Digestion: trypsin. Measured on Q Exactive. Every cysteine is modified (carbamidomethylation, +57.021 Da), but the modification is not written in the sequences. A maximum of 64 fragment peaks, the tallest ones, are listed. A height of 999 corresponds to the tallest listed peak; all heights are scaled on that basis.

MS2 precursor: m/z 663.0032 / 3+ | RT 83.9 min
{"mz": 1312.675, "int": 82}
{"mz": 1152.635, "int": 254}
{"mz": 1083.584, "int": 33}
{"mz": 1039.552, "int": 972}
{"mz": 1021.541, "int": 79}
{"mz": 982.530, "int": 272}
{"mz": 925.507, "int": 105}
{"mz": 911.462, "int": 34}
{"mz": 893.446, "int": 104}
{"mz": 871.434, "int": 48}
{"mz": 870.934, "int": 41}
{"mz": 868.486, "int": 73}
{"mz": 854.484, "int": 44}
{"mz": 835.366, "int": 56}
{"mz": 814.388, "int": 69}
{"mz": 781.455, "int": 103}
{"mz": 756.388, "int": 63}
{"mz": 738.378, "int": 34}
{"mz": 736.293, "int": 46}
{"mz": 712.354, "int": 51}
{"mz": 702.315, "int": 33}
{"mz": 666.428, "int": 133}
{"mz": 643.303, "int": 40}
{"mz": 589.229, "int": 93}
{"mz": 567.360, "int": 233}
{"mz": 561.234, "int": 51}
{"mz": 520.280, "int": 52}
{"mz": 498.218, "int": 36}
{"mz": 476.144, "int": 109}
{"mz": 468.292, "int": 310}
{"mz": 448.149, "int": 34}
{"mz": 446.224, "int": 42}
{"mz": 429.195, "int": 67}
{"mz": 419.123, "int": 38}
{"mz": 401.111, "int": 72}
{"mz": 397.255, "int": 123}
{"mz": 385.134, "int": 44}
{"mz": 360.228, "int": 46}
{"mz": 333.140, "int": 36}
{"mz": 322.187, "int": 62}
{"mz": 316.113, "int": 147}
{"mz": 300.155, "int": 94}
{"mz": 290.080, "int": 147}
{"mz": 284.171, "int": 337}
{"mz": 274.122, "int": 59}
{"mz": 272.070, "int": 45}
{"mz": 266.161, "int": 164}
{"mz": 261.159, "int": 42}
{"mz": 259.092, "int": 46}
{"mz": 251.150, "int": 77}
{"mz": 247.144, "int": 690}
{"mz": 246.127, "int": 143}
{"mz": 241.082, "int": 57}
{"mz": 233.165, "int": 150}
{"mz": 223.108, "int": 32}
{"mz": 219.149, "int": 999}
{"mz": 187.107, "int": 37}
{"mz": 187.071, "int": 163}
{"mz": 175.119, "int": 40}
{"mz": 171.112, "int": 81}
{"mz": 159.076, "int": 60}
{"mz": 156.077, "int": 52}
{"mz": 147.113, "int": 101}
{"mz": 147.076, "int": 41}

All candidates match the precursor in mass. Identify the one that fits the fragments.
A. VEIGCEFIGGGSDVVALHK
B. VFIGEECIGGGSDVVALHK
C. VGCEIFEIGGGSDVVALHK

VFIGEECIGGGSDVVALHK, option B. Ion matches (b and y): 14 for A, 19 for B and 14 for C.

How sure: 99%
Peaks accounted for: 147.113 (y1); 284.171 (y2); 397.255 (y3); 468.292 (y4); 567.360 (y5); 666.428 (y6); 781.455 (y7); 868.486 (y8); 925.507 (y9); 982.530 (y10); 1039.552 (y11); 520.280 (y11²⁺); 1152.635 (y12); 1312.675 (y13); 814.388 (y16²⁺); 870.934 (y17²⁺); 247.144 (b2); 360.228 (b3); 835.366 (b7); 266.161 (y2-H2O); 1021.541 (y11-H2O); 712.354 (y14-H2O²⁺); 219.149 (a2); 159.076 (internal GE-CO); 171.112 (internal IG); 187.071 (internal GE); 233.165 (internal FI-CO); 241.082 (internal EE-H2O); 246.127 (internal CI-CO); 251.150 (internal LH); 259.092 (internal EE); 261.159 (internal FI); 272.070 (internal EC-H2O); 274.122 (internal CI); 290.080 (internal EC); 300.155 (internal IGE); 316.113 (internal GEE); 322.187 (internal ALH); 401.111 (internal EEC-H2O); 419.123 (internal EEC); 429.195 (internal IGEE); 476.144 (internal GEEC); 871.434 (y17²⁺ M+1)